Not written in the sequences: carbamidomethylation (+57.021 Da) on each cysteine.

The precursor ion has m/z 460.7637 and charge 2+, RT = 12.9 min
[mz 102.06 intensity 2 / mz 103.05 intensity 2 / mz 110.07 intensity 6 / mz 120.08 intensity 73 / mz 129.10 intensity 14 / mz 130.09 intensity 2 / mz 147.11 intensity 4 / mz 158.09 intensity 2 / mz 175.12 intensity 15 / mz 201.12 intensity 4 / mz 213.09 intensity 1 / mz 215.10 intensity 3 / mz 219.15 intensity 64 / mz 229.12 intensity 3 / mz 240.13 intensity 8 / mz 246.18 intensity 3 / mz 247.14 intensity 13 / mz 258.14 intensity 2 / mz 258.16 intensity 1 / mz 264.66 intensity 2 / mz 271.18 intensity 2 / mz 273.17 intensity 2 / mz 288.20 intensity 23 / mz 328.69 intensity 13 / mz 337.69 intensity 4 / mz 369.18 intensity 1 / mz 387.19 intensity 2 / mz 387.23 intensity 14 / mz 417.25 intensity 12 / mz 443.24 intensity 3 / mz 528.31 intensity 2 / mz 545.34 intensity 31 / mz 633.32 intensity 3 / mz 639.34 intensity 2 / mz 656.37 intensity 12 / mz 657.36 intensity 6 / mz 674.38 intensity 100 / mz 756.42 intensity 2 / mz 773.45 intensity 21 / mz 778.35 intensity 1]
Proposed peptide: FVEKEIR (confidence 0.99)
Calculated monoisotopic mass: 919.5127 Da | Precursor error: +0.1 ppm | Cleavages seen: 6 of 6 | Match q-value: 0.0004 | Protein: V-type proton ATPase 116 kDa subunit a 1 (ATP6V0A1, Q93050) | Observed mass: 919.513 Da
Labelled peaks:
102.06  imm(E)
120.08  imm(F)
158.09  y1-NH3
175.12  y1
201.12  internal VE-CO
219.15  a2
229.12  internal VE
240.13  internal EK-H2O
247.14  b2
258.14  internal EK
264.66  y4-NH3 2+
271.18  y2-NH3
273.17  y4 2+
288.20  y2
328.69  y5-H2O 2+
337.69  y5 2+
369.18  internal EKE-H2O
387.19  internal EKE
387.23  y6 2+
417.25  y3
528.31  y4-NH3
545.34  y4
633.32  b5
656.37  y5-H2O
657.36  y5-NH3
674.38  y5
756.42  y6-NH3
773.45  y6

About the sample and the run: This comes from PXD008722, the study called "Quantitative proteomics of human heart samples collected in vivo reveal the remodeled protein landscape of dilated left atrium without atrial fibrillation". The analysed material came from Homo sapiens. The sample: material: right atrium biopsy; clinical group: mitral valve regurgitation; fraction: 11. enzyme=trypsin. Instrument: Q Exactive, HCD.